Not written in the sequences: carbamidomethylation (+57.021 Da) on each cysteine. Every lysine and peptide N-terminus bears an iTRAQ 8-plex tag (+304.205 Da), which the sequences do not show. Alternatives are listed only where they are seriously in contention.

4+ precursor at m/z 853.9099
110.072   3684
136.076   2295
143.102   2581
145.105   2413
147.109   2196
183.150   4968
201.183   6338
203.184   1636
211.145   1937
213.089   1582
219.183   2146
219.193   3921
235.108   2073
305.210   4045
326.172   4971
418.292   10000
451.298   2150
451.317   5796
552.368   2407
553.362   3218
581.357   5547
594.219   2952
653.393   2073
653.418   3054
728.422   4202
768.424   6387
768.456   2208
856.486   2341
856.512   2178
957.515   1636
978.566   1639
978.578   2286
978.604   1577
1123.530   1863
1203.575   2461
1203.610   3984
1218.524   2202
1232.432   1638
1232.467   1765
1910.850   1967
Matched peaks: y1 = 451.317, y2 = 552.368, y3 = 653.418, y6 = 978.578, b1 = 418.292, b2 = 581.357, b3 = 728.422, b4 = 856.486, b7 = 1203.610, b13 = 1910.850, a2 = 553.362, int. PL-CO = 183.150, int. PL = 211.145, int. DP = 213.089, int. DPL = 326.172, imm(H) = 110.072, imm(Y) = 136.076, intact tag = 305.210
Peptide matches:
* LYFQTMDPDHEDNFDFDPLDTTK [0.90]
Modifications: only the fixed ones | Calculated monoisotopic mass: 3411.6067 Da | Intensity explained: 55% | Bond coverage: 10 of 22 | Protein's organism: Arachis hypogaea | Measured neutral mass: 3411.610 Da | Residues whose order the peaks leave open: T5-D7, P8-N13, F14-D17, P18-D20

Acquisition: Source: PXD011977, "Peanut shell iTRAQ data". The sample derives from Arachis hypogaea. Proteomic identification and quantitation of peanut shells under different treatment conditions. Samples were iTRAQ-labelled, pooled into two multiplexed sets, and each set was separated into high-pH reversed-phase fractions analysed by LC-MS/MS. The sample: run type: fraction series; material: shell; extract: high-pH reversed-phase peptide fraction; itraq channels: mixed treatment conditions. Proteolytic enzyme: trypsin. Data acquired on TripleTOF 5600.